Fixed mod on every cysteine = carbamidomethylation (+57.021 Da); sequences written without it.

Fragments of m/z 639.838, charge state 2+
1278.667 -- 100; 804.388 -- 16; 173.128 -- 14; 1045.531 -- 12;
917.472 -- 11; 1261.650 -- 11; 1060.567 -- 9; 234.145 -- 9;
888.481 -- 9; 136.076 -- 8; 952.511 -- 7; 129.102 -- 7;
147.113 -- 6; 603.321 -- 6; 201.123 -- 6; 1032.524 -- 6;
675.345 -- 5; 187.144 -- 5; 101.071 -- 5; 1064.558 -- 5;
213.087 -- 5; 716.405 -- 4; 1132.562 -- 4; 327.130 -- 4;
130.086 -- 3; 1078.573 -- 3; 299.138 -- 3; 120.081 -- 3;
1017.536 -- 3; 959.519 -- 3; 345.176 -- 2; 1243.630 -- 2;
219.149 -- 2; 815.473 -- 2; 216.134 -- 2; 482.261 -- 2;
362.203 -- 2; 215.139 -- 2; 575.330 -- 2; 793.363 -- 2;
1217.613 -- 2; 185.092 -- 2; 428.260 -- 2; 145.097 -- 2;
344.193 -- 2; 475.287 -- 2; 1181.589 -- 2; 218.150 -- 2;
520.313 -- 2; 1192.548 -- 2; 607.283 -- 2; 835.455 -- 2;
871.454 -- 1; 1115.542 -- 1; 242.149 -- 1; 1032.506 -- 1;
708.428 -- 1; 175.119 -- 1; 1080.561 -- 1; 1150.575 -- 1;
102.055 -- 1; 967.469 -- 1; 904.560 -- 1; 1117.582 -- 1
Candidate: [+42.0106]-RLTFDEIQSK, probability 85%; something unlisted, probability 15%
PTMs: acetylation on the N-terminus
Theoretical neutral mass: 1277.6616 Da
Intensity explained: 57%
Backbone bonds with an ion: 7 of 9
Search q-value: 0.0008
Neutral mass: 1277.661 Da
Fragment matches:
y1: 147.11
y2: 234.15
y3: 362.20
y4: 475.29
y8: 967.47
y9: 1080.56
b5: 675.35
b6: 804.39
b7: 917.47
b8: 1045.53
b9: 1132.56
y1-H2O: 129.10
y1-NH3: 130.09
y2-H2O: 216.13
y3-H2O: 344.19
y3-NH3: 345.18
b9-NH3: 1115.54
a8: 1017.54
p: 1278.67
immonium Q: 101.07
immonium E: 102.06
immonium F: 120.08

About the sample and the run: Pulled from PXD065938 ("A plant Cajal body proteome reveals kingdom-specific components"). Organism(s): Nicotiana benthamiana. The sample: material: leaf nuclear fractions and isolated Cajal bodies; extract: fluorescence-activated sorted nuclei and particles, crosslink reversed; method: label-free, Orbitrap Exploris 480, top20 HCD; pooled peak list. Enzyme: trypsin. Charge deconvolution was applied to those fragments whose charge was readable.